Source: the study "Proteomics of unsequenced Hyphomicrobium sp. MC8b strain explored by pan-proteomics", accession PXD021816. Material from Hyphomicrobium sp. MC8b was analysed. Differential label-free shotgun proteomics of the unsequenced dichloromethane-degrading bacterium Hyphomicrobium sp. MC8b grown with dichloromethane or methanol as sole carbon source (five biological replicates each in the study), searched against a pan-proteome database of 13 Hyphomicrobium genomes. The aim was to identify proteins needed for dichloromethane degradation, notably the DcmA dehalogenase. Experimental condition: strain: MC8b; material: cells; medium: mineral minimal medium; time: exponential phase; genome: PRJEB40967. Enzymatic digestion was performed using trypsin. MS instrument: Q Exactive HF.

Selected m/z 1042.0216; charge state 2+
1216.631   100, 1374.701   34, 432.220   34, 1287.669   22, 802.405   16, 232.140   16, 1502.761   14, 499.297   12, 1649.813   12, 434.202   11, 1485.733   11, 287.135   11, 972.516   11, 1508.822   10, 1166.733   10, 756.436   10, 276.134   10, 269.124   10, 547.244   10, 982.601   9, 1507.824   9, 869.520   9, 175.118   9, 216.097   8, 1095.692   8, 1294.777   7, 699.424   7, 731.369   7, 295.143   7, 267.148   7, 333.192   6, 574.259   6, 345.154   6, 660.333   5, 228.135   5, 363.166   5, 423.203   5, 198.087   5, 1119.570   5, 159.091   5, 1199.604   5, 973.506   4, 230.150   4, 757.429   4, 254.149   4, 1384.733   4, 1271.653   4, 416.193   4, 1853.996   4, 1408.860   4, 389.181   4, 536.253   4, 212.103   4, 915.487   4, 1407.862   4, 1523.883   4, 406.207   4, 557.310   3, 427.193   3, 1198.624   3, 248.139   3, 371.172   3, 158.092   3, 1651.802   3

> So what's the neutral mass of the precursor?
By the relation M = (m/z − 1.00728) × 2, M is 2082.029 Da.

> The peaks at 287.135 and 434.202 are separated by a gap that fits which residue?
A residue mass of 147.068, that of phenylalanine (F), matches the observed gap of 147.067.

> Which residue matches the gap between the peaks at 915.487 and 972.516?
The observed gap, 57.029, agrees with the residue mass of glycine (G), 57.021.

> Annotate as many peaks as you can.
175.118 [y1]; 232.140 [y2]; 432.220 [y4]; 547.244 [y5]; 660.333 [y6]; 731.369 [y7]; 802.405 [y8]; 915.487 [y9]; 972.516 [y10]; 1119.570 [y11]; 1216.631 [y12]; 1287.669 [y13]; 1374.701 [y14]; 1502.761 [y15]; 1649.813 [y16]; 287.135 [b3]; 434.202 [b4]; 1651.802 [b16]; 158.092 [y1-NH3]; 1198.624 [y12-H2O]; 1199.604 [y12-NH3]; 1485.733 [y15-NH3]; 269.124 [b3-H2O]; 416.193 [b4-H2O]; 406.207 [a4]; 198.087 [internal SQ-H2O]; 216.097 [internal SQ]; 248.139 [internal QF-CO]; 267.148 [internal FF-CO]; 276.134 [internal QF]; 295.143 [internal FF]; 345.154 [internal SQF-H2O]; 363.166 [internal SQF]; 423.203 [internal QFF]; 557.310 [internal PFGIAA]

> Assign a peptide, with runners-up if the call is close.
ASQFFQSAPFGIAALDAEGR
How sure: fairly high, 90%

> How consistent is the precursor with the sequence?
Compared with the calculated m/z (1042.0158), the error amounts to +5.6 ppm.

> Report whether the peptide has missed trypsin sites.
None were missed.